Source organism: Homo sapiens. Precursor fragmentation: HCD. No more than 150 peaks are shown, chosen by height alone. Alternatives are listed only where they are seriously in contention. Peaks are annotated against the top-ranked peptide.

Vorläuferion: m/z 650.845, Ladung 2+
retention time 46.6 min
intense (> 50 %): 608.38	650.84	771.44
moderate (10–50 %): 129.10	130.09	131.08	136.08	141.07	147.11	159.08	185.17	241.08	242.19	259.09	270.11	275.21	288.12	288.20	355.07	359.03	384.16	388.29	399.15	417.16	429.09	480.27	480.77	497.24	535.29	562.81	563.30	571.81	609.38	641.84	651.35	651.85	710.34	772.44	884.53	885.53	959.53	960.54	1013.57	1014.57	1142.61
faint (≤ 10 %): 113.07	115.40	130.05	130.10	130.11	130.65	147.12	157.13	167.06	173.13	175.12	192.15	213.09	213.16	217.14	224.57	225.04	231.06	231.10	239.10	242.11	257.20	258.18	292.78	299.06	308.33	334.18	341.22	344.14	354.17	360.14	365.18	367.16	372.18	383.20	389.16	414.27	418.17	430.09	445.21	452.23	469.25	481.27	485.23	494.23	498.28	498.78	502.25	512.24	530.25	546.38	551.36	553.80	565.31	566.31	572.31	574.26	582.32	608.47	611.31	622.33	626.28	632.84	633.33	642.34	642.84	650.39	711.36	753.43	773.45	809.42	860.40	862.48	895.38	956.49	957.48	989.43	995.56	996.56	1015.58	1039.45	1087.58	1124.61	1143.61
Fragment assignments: 147.11 (y1 +K), 275.21 (y2 +K), 388.29 (y3 +L), 551.36 (y4 +Y), 608.38 (y5 +G), 771.44 (y6 +Y), 884.53 (y7 +L), 1013.57 (y8 +E), 1142.61 (y9 +E), 571.81 (y9²⁺), 622.33 (y10²⁺ +T), 159.08 (b2 +GT), 288.12 (b3 +E), 417.16 (b4 +E), 530.25 (b5 +L), 129.10 (y1-H2O), 130.09 (y1-NH3), 257.20 (y2-H2O), 258.18 (y2-NH3), 995.56 (y8-H2O), 498.28 (y8-H2O²⁺), 1124.61 (y9-H2O), 562.81 (y9-H2O²⁺), 141.07 (b2-H2O), 270.11 (b3-H2O), 399.15 (b4-H2O), 512.24 (b5-H2O), 895.38 (b8-H2O), 131.08 (a2), 641.84 (parent-H2O²⁺), 650.84 (parent²⁺), 213.09 (int. TE-H2O), 231.10 (int. TE), 241.08 (int. EE-H2O), 242.19 (int. LK), 259.09 (int. EE), 334.18 (int. LYG), 354.17 (int. EEL-H2O), 360.14 (int. TEE), 372.18 (int. EEL), 384.16 (int. YGY), 497.24 (int. LYGY), 136.08 (imm. Y), 418.17 (b4+i), 498.78 (y8-H2O²⁺+i), 563.30 (y9-H2O²⁺+i), 572.31 (y9²⁺+i), 609.38 (y5+i), 642.34 (parent-H2O²⁺+i), 642.84 (parent-H2O²⁺+2i), 651.35 (parent²⁺+i), 651.85 (parent²⁺+2i), 772.44 (y6+i), 773.45 (y6+2i), 885.53 (y7+i), 1014.57 (y8+i), 1015.58 (y8+2i), 1143.61 (y9+i)
Match: GTEELYGYLKK [very strong]
Modified residues: none; Formula: C60H93N13O19; Theoretical neutral mass: 1299.6711 Da; Share of listed intensity explained: 72%